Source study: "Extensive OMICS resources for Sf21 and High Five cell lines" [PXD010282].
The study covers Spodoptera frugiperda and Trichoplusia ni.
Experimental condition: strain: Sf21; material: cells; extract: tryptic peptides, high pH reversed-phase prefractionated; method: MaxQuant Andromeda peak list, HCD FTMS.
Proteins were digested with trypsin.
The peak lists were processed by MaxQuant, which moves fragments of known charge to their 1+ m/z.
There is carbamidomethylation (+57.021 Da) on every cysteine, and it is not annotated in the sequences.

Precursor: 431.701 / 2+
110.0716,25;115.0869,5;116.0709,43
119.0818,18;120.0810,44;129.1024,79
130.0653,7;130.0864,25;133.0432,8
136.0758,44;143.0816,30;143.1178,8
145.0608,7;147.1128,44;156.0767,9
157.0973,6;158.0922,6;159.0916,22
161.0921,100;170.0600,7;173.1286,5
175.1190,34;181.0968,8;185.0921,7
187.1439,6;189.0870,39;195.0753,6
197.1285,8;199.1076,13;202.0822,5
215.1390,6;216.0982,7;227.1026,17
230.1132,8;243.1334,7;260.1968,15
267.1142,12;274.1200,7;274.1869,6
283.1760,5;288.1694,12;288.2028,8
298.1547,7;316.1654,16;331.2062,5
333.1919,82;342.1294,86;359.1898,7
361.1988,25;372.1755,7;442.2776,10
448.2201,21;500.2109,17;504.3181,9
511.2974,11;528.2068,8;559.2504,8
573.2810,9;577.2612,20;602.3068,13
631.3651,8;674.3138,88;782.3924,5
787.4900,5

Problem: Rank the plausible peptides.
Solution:
* TSPEDWK [very high, 98%]

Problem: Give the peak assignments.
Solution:
a2	161.0921
y5	674.3138
internal PED	342.1294
y2	333.1919
y1-H2O	129.1024
y1	147.1128
b2	189.0870
y1-NH3	130.0864
immonium W	159.0916
y3	448.2201
y4	577.2612
y2-NH3	316.1654
internal PEDW	528.2068
y4-H2O	559.2504
y6-H2O^2	372.1755

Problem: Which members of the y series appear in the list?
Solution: y1, y2, y3, y4 and y5.

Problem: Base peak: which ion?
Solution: You are looking at a2 at m/z 161.0921, which corresponds to the first 2 residues (TS), charge 1+, minus CO.